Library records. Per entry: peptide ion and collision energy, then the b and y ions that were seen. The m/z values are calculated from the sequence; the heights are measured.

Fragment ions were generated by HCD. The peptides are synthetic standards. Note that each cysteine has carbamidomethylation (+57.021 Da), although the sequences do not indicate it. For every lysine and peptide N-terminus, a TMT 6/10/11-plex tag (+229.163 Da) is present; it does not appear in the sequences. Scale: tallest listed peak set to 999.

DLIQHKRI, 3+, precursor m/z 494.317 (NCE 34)
132.102,60 <y1>
288.203,80 <y2>
323.234,80 <y3 2+>
345.197,769 <b1>
391.764,110 <y4 2+>
418.745,120 <b5 2+>
455.793,220 <y5 2+>
458.281,569 <b2>
512.335,450 <y6 2+>
568.877,999 <y7 2+>
571.365,450 <b3>
597.374,410 <b6 2+>
699.424,340 <b4>
836.483,80 <b5>

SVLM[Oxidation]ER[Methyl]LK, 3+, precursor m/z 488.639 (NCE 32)
245.184,60 <y2 2+>
317.202,170 <b1>
330.242,739 <y3 2+>
376.276,999 <y1>
394.763,240 <y4 2+>
416.271,380 <b2>
524.823,100 <y6 2+>
529.355,759 <b3>
544.820,120 <b7 2+>
574.357,120 <y7 2+>
676.390,170 <b4>
805.433,180 <b5>

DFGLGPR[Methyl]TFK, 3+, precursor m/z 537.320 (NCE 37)
262.176,20 <y2 2+>
312.700,20 <y3 2+>
345.197,450 <b1>
376.276,430 <y1>
446.284,80 <y5 2+>
474.795,80 <y6 2+>
492.266,130 <b2>
493.785,90 <b7 2+>
523.344,529 <y2>
544.309,50 <b8 2+>
549.287,649 <b3>
559.848,120 <y8 2+>
617.843,70 <b9 2+>
624.392,729 <y3>
633.382,859 <y9 2+>
662.371,380 <b4>
719.393,999 <b5>
816.445,20 <b6>

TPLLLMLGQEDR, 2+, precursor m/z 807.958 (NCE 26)
175.119,340 <y1>
290.146,140 <y2>
331.218,999 <b1>
541.355,80 <b3>
604.269,70 <y5>
642.853,90 <y11 2+>
654.439,130 <b4>
717.353,50 <y6>
767.523,130 <b5>
848.393,100 <y7>
898.563,90 <b6>
961.477,120 <y8>
1011.647,90 <b7>
1068.669,30 <b8>
1074.561,50 <y9>
1196.727,40 <b9>
1284.698,809 <y11>
1325.770,80 <b10>
1440.797,200 <b11>

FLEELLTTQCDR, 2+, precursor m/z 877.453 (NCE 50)
175.119,929 <y1>
290.146,110 <y2>
377.239,999 <b1>
450.177,70 <y3>
490.323,430 <b2>
578.235,50 <y4>
619.365,749 <b3>
679.283,40 <y5>
748.408,819 <b4>
780.331,30 <y6>
861.492,150 <b5>
893.415,20 <y7>
974.576,10 <b6>
1006.499,20 <y8>

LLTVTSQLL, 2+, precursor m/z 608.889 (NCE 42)
132.102,80 <y1>
245.186,100 <y2>
343.254,310 <b1>
456.338,380 <b2>
557.386,999 <b3>
656.454,599 <b4>
757.502,300 <b5>
844.534,110 <b6>
972.593,70 <b7>

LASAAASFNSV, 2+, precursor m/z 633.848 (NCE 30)
118.086,50 <y1>
205.118,250 <y2>
319.161,90 <y3>
343.254,300 <b1>
414.291,50 <b2>
501.323,100 <b3>
572.361,350 <b4>
643.398,699 <b5>
714.435,889 <b6>
801.467,999 <b7>
948.535,170 <b8>
1062.578,170 <b9>

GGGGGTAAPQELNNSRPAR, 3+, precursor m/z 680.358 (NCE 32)
175.119,312 <y1>
293.675,250 <y5 2+>
343.209,375 <y3>
464.260,312 <y8 2+>
616.325,250 <b6>
641.337,312 <y11 2+>
676.855,62 <y12 2+>
687.362,437 <b7>
758.399,999 <b8>
848.932,312 <b16 2+>
932.977,187 <b18 2+>
1112.553,62 <b11>

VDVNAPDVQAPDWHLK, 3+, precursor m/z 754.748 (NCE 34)
313.713,290 <y3 2+>
329.239,120 <b1>
376.276,709 <y1>
406.753,130 <y4 2+>
444.266,470 <b2>
464.266,40 <y5 2+>
489.360,869 <y2>
512.792,240 <y6 2+>
543.334,250 <b3>
548.311,70 <y7 2+>
626.419,470 <y3>
657.377,779 <b4>
661.875,10 <y9 2+>
728.414,999 <b5>
767.914,10 <y11 2+>
812.498,290 <y4>
825.467,20 <b6>
927.525,90 <y5>
940.494,779 <b7>
1024.578,400 <y6>
1039.562,210 <b8>
1095.615,100 <y7>
1167.621,140 <b9>
1223.673,20 <y8>
1238.658,80 <b10>
1450.738,20 <b12>
1534.822,10 <y11>

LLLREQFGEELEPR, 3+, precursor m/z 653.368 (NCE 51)
175.119,789 <y1>
272.172,999 <y2>
343.254,519 <b1>
363.265,40 <b4 2+>
401.214,20 <y3>
427.787,20 <b5 2+>
456.338,509 <b2>
491.816,40 <b6 2+>
514.298,50 <y4>
565.350,10 <b7 2+>
569.422,190 <b3>
593.861,40 <b8 2+>
643.341,40 <y5>
658.382,70 <b9 2+>
722.904,10 <b10 2+>
829.405,40 <y7>
854.566,30 <b5>
976.473,20 <y8>
1315.757,10 <b9>

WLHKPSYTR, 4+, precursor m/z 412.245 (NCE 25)
175.119,60 <y1>
276.167,20 <y2>
312.161,699 <y5 2+>
333.700,569 <b3 2+>
341.888,500 <b4 3+>
373.215,30 <y7 3+>
374.239,10 <b5 3+>
403.250,30 <b6 3+>
416.250,130 <b1>
439.230,100 <y3>
490.790,390 <y6 2+>
491.287,230 <b8 3+>
512.329,789 <b4 2+>
526.262,280 <y4>
529.334,500 <b2>
559.319,70 <y7 2+>
623.315,999 <y5>
666.393,50 <b3>